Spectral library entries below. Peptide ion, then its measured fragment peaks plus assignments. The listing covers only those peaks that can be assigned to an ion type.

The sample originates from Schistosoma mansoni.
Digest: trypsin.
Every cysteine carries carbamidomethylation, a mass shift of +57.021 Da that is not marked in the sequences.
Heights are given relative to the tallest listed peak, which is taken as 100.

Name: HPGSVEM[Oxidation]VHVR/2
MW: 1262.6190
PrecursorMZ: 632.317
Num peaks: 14
110.071 100 H immonium
175.119 29 y1
235.119 49 b2
242.112 5 int(PGS)
274.129 28 b3-H2O
411.246 5 y3
510.315 4 y4
722.396 11 y6-CH4SO
908.492 16 y8-CH4SO
965.517 32 y9-CH4SO
1029.513 8 y9
1062.568 41 y10-CH4SO
1109.533 5 y10-NH3
1126.573 8 y10
ID confidence: 99%